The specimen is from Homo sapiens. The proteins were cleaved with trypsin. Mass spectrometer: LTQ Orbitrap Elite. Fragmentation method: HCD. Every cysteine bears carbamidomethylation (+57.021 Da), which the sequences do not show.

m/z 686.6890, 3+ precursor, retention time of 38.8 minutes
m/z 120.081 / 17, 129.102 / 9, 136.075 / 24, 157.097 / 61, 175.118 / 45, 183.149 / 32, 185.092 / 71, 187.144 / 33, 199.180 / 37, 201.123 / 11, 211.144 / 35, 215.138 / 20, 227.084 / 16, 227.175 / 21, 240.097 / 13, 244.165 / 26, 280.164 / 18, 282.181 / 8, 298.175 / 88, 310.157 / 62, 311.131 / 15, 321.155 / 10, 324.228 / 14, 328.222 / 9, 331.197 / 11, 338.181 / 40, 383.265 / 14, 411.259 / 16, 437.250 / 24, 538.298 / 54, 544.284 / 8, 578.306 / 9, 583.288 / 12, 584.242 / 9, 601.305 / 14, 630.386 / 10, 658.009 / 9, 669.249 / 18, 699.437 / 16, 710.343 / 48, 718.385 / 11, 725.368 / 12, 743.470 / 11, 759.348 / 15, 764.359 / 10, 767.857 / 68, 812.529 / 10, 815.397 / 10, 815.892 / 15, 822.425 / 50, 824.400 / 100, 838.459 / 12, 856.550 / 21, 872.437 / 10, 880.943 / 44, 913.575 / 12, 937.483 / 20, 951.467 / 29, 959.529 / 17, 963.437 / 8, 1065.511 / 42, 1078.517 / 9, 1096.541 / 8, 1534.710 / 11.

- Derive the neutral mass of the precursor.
  A neutral mass of 2057.045 Da follows from (m/z − 1.00728) × 3.

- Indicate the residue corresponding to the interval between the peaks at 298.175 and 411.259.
  The step is 113.084; leucine or isoleucine (L/I) has residue mass 113.084 and matches it.

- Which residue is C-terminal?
  That is arginine (R).

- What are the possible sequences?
  SPLIIDK(+226.08)NEHFTVYR
Est. probability: 0.90

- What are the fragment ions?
  175.118 y1, 338.181 y2, 437.250 y3, 538.298 y4, 822.425 y6, 951.467 y7, 1065.511 y8, 710.343 y9++, 1534.710 y10, 767.857 y10++, 824.400 y11++, 880.943 y12++, 937.483 y13++, 185.092 b2, 298.175 b3, 411.259 b4, 321.155 y2-NH3, 759.348 y10-NH3++, 815.397 y11-H2O++, 815.892 y11-NH3++, 872.437 y12-NH3++, 280.164 b3-H2O, 157.097 a2, 383.265 a4, 183.149 int. PL-CO, 199.180 int. LI-CO, 201.123 int. TV, 211.144 int. PL, 227.175 int. LI, 324.228 int. PLI, 583.288 int. IDK(+226.08), 120.081 Imm-F, 136.075 Imm-Y

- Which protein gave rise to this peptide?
  Probable JmjC domain-containing histone demethylation protein 2C (JMJD1C, Q15652), residues 701 to 715.

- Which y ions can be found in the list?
  y1, y2, y3, y4, y6, y7, y8, y9, y10, y11, y12 and y13.